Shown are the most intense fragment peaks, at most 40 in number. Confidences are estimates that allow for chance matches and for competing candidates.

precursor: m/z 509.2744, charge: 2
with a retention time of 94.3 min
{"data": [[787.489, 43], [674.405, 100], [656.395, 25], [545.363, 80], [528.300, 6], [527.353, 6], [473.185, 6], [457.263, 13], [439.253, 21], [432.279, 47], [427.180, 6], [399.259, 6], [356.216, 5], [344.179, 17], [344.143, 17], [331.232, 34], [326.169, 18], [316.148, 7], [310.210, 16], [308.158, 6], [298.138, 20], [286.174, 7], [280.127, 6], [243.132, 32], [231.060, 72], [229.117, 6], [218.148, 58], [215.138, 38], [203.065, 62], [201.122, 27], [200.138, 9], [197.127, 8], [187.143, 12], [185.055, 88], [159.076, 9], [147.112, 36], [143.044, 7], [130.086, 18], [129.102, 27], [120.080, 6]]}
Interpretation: DDLELTLAK 0.99
Molecular formula: C44H76N10O17
Theoretical neutral mass: 1016.5390 Da
Explained intensity: 81%
Cleavages seen: 7 of 8
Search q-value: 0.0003
Assignments:
674.405: y6+
545.363: y5+
231.060: b2+
203.065: a2+
218.148: y2+
432.279: y4+
787.489: y7+
215.138: int LT
147.112: y1+
331.232: y3+
243.132: int LE
201.122: y2-NH3+
129.102: y1-H2O+
656.395: y6-H2O+
326.169: int ELT-H2O
130.086: y1-NH3+
344.179: int ELT
344.143: b3+
457.263: int LELT
187.143: int LT-CO
200.138: y2-H2O+
197.127: int LT-H2O
316.148: a3+
286.174: int TLA
527.353: y5-H2O+
473.185: b4+
229.117: int DL
399.259: int LTLA
356.216: int LEL

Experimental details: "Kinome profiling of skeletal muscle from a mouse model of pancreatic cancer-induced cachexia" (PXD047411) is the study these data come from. Sample from Mus musculus. Protease used: trypsin. Fragmentation was carried out by HCD, with Q Exactive HF as the instrument.